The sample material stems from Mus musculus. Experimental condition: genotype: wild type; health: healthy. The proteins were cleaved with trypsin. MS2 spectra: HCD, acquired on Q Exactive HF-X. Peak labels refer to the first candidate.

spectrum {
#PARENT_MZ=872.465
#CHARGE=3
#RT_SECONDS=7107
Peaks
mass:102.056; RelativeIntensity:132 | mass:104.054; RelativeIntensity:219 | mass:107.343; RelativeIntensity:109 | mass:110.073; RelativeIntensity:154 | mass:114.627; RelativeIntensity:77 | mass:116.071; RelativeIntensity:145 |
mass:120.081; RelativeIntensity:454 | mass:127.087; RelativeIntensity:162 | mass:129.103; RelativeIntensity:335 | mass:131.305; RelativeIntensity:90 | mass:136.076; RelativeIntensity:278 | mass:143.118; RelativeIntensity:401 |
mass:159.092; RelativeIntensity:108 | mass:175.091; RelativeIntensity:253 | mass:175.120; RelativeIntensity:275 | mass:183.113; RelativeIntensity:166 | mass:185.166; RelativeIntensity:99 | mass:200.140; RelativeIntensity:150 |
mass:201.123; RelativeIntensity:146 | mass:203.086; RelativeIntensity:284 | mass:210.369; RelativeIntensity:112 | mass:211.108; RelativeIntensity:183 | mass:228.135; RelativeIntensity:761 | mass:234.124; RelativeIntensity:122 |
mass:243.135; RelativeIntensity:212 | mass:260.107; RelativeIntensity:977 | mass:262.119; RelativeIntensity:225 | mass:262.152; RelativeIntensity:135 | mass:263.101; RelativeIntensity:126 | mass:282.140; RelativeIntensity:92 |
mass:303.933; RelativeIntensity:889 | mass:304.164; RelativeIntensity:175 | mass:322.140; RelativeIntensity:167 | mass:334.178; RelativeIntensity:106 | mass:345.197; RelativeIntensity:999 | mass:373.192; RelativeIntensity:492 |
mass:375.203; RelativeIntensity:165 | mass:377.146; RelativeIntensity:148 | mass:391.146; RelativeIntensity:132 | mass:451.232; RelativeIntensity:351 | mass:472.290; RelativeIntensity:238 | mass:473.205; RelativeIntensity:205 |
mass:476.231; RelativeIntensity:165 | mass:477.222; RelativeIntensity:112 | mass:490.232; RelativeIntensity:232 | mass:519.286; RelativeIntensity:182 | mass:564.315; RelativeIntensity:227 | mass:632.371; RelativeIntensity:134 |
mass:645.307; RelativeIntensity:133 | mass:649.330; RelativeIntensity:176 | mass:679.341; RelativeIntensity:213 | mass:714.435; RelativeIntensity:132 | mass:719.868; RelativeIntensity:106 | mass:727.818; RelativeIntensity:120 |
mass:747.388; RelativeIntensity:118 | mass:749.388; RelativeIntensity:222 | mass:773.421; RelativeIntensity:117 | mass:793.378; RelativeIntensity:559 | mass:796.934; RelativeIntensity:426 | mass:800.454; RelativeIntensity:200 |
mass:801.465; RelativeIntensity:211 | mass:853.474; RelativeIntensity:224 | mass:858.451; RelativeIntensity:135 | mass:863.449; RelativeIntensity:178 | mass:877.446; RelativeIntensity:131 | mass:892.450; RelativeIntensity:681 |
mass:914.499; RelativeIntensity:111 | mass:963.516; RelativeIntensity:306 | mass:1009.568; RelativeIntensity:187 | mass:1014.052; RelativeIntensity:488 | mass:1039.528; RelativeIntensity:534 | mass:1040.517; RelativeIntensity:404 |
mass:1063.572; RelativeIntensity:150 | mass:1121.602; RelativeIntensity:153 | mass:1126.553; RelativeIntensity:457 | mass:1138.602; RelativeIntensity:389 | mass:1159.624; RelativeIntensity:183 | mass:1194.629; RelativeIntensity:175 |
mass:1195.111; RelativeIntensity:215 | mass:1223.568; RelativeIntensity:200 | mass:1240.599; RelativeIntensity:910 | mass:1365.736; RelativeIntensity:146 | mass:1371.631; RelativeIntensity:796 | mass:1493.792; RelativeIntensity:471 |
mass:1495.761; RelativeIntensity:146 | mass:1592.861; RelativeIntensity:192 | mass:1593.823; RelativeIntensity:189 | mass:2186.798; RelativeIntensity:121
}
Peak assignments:
102.056  imm(E)
120.081  imm(F)
136.076  imm(Y)
175.120  y(1)
200.140  a(2)
211.108  b(2)-NH3
228.135  b(2)
262.152  y(2)
322.140  int. TGY
334.178  int. GYI
375.203  b(3)
377.146  int. NFD
473.205  b(4)-NH3
490.232  b(4)
519.286  y(4)
632.371  y(5)
747.388  y(13)^2
796.934  y(14)^2
853.474  y(15)^2
963.516  y(17)^2
1009.568  y(8)
1014.052  y(18)^2
1063.572  y(19)^2
1121.602  y(9)-NH3
1138.602  y(9)
1194.629  y(21)^2
1365.736  y(11)
1493.792  y(13)
1592.861  y(14)
Best candidate: INFDVTGYIVGANIETYLLEKSR
Certainty: high
PTMs: none
Formula: C119H187N29O37
Theoretical neutral mass: 2614.3643 Da
Precursor neutral mass: 2614.373 Da